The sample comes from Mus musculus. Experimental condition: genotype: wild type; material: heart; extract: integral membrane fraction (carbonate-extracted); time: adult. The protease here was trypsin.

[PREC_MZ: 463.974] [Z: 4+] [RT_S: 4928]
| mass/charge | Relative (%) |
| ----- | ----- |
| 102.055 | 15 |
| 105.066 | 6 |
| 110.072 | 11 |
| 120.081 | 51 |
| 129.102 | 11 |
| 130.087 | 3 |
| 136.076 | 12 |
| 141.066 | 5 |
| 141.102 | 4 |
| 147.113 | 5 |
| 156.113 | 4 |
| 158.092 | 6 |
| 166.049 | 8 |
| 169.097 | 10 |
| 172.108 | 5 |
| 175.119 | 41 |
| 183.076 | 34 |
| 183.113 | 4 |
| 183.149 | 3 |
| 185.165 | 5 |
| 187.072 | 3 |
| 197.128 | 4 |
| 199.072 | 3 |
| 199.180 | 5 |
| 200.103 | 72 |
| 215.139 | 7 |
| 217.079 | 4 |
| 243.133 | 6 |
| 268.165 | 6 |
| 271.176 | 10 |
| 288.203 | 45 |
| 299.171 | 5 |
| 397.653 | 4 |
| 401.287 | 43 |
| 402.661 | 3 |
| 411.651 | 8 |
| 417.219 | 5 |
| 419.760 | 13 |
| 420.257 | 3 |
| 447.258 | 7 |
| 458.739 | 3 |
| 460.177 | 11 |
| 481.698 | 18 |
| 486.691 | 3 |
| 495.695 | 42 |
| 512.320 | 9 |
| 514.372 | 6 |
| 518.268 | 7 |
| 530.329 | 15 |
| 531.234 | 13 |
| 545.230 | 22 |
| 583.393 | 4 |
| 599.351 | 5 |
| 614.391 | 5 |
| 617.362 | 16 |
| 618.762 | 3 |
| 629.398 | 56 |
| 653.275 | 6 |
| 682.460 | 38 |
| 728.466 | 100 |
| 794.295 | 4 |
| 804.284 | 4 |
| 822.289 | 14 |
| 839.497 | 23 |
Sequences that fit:
  ADNC[Carbamidomethyl]HSHPAVFSEILR [high]
PTMs: carbamidomethylation on C4 | Share of listed intensity explained: 45% | Bond coverage: 10 of 15 | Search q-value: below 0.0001 | From protein: Platelet endothelial cell adhesion molecule (Pecam1, Q08481) | Protein positions: 467-482 | Protein's organism: Mus musculus | Measured neutral mass: 1851.867 Da | Residues whose order the peaks leave open: A1-D2, N3-H7
Peak identities: 102.055 -> immonium E, 110.072 -> immonium H, 120.081 -> immonium F, 141.102 -> int. PA-CO, 158.092 -> y1-NH3, 169.097 -> int. PA, 175.119 -> y1, 187.072 -> b2, 215.139 -> int. EI-CO, 243.133 -> int. EI, 268.165 -> int. PAV, 271.176 -> y2-NH3, 288.203 -> y2, 401.287 -> y3, 411.651 -> b7 2+, 460.177 -> b8 2+, 486.691 -> b9-H2O 2+, 495.695 -> b9 2+, 512.320 -> y4-H2O, 530.329 -> y4, 545.230 -> b10 2+, 599.351 -> y5-H2O, 617.362 -> y5, 618.762 -> b11 2+, 653.275 -> b12-H2O 2+, 794.295 -> a7, 804.284 -> b7-H2O, 822.289 -> b7